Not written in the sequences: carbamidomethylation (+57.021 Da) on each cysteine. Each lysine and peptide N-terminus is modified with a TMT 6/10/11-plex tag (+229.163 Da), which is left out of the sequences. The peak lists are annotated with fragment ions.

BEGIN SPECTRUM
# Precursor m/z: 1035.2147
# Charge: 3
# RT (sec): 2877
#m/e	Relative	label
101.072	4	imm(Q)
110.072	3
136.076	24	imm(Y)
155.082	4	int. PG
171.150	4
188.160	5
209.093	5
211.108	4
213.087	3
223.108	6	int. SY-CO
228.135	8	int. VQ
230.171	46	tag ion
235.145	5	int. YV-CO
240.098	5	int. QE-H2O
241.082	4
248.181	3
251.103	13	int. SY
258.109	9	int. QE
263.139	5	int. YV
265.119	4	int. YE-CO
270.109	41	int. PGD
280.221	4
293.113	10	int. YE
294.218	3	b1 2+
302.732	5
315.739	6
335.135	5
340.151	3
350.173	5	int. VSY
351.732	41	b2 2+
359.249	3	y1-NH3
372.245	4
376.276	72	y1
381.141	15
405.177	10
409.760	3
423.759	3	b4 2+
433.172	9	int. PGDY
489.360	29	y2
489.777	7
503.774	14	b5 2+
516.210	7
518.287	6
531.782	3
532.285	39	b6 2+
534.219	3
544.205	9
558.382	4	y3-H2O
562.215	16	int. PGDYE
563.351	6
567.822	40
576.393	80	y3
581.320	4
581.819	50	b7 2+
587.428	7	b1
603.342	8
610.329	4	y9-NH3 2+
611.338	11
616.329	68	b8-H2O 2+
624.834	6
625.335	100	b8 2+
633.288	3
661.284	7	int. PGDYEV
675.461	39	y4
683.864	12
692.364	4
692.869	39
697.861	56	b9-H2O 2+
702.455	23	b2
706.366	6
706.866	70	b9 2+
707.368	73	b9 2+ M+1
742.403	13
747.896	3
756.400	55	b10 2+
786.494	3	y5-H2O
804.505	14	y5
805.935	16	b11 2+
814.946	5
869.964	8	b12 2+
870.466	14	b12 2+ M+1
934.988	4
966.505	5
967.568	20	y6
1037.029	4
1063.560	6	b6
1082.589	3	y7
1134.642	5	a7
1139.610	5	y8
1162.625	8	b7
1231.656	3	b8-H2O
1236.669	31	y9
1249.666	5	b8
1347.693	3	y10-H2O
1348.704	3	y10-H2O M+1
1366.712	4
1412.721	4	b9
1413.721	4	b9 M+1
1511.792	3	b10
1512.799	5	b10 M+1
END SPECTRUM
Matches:
1. KDGSCGVSYVVQEPGDYEVSIK, probability 99%
Mods: only the fixed ones
Formula: C128[13C]12H222N29[15N]3O44S
Monoisotopic mass: 3102.6152 Da
Precursor mass error: +2.3 ppm
Explained intensity: 80%
Backbone bonds with an ion: 20 of 21
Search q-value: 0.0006
From protein: Filamin-C (Flnc, Q8VHX6)
Residues whose order the peaks leave open: G3-S4

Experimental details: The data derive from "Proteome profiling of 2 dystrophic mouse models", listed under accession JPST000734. Species: Mus musculus. Proteome profiling of tibialis anterior muscle from wild-type C57BL/6 mice and two dystrophin-deficient Duchenne muscular dystrophy models (mdx and mdx52) at three ages, with three mice per group. Each age was analysed as one TMT10 set containing all three genotypes, then fractionated by peptide isoelectric focusing. Conditions of this sample: strain: C57BL/6 background; material: tibialis anterior muscle; health: mixed: healthy and Duchenne muscular dystrophy models; time: 16 weeks of age; multiplexed genotypes: wild type, mdx, mdx52 (3 mice each); fraction: IEF fraction 39. The digest was prepared with trypsin. Acquisition details: instrument Q Exactive, fragmentation HCD.